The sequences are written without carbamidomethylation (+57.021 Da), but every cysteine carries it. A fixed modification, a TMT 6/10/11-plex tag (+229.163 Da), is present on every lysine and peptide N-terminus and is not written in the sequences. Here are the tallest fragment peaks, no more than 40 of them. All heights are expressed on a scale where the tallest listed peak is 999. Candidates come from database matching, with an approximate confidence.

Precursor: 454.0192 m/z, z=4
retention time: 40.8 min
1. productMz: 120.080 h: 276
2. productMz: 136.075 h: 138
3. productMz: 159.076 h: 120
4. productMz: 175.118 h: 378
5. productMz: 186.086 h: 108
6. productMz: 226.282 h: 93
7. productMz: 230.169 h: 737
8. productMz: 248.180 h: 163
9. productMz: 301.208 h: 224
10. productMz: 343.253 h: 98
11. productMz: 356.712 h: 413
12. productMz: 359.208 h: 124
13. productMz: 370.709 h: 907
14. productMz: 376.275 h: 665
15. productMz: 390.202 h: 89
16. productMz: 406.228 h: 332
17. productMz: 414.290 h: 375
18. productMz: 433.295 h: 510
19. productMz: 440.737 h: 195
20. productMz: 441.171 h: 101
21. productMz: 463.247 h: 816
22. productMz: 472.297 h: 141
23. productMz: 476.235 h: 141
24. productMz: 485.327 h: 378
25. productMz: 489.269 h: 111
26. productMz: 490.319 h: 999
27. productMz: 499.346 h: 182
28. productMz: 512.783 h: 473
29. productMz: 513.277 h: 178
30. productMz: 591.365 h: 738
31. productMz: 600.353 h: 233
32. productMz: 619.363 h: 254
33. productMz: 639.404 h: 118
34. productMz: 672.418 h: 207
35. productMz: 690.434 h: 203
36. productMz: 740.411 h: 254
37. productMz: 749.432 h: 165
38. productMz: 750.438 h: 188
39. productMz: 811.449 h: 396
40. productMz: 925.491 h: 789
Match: AIADT(-h2o)GANVVVTGGK (85%)
Modified residues: dehydration on T5; Calculated mass: 1812.0511 Da; Precursor mass error: -1.9 ppm; From protein: T-complex protein 1 subunit theta (CCT8, P50990); Organism: Homo sapiens; Observed mass: 1812.048 Da
What each peak is: y1 +K at 376.275 | y2 +G at 433.295 | y3 +G at 490.319 | y4 +T at 591.365 | y5 +V at 690.434 | b1 +A at 301.208 | b2 +I at 414.290 | b3 +A at 485.327 | b4 +D at 600.353 | b6 +T(-h2o)G at 740.411 | b7 +A at 811.449 | b8 +N at 925.491 | y5-H2O at 672.418 | internal TG at 159.076 | internal AN at 186.086 | intact tag at 230.169

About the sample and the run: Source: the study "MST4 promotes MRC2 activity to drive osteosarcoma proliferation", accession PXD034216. Organism: Homo sapiens. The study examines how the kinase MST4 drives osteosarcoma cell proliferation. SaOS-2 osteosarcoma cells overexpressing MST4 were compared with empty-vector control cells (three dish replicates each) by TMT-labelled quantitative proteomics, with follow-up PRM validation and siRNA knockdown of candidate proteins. Sample conditions: strain: SaOS-2; material: osteosarcoma cells; tmt mix: MST4 overexpression and empty vector control, three replicates each. The enzyme used for digestion was trypsin. Precursors were fragmented using HCD; instrument: Orbitrap Fusion.